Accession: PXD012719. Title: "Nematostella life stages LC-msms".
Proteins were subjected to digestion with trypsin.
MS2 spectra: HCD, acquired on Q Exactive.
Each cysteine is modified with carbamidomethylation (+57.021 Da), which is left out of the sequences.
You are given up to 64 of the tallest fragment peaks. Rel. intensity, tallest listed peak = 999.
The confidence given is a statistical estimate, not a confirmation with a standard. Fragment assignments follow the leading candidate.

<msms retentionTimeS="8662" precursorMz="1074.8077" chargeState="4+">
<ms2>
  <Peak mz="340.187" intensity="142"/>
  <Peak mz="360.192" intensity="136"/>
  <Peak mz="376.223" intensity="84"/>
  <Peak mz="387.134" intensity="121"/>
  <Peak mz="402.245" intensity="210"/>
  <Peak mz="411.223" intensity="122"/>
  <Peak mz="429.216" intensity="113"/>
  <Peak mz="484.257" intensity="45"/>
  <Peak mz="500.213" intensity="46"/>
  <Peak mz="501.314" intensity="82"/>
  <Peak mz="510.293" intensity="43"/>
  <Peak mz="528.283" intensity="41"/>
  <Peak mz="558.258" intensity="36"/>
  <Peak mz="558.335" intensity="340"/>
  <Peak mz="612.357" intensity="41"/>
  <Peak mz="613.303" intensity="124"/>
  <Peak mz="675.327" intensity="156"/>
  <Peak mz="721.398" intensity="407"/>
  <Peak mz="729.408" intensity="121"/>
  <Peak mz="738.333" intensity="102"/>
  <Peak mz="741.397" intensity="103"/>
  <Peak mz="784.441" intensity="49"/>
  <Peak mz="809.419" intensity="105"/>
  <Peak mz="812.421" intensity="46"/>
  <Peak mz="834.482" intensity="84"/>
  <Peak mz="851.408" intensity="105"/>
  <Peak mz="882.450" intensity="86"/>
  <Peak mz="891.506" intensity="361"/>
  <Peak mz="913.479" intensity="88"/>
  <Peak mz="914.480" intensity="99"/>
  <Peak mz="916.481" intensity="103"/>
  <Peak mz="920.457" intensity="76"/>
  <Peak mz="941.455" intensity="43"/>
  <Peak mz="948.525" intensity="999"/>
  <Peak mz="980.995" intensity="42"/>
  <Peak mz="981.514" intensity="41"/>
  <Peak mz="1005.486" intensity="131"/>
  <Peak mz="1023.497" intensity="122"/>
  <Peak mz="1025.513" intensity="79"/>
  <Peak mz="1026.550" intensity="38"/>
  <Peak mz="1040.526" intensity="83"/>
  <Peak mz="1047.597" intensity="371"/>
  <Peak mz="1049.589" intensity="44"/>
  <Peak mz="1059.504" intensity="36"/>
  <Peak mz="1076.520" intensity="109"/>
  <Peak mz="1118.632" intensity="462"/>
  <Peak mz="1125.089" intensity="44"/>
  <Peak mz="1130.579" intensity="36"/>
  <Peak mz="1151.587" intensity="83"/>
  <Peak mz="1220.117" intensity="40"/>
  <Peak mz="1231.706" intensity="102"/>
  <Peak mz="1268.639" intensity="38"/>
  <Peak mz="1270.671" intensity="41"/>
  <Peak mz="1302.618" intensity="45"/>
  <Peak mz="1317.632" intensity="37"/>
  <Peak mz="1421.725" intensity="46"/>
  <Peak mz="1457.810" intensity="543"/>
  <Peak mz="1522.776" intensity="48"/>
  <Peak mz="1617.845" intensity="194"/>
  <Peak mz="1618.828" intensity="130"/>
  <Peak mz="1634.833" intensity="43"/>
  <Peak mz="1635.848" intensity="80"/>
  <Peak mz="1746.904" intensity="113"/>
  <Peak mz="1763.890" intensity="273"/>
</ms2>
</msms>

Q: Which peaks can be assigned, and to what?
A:
340.187	internal LEP
360.192	internal PVY
376.223	b_3
387.134	internal CPE
402.245	y_3
411.223	internal PEIA
484.257	internal PCLL
501.314	y_4
510.293	internal PEIAV
558.335	y_5
613.303	internal PCLLE
721.398	y_6
729.408	y_14(2+)
738.333	b_6
809.419	y_15(2+)
834.482	y_7
851.408	b_7
882.450	b_15(2+)
891.506	y_8
948.525	y_9
980.995	y_35(4+)
1005.486	b_9-H2O
1023.497	b_9
1047.597	y_10
1118.632	y_11
1151.587	b_10
1231.706	y_12
1457.810	y_14
1617.845	y_15
1634.833	b_14
1635.848	b_14 iso1
1763.890	b_15

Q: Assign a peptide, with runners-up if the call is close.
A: VLYACMLTAKPCLLEPVYSVEIQCPEIAVGGIYGVLNR
Match confidence: almost certain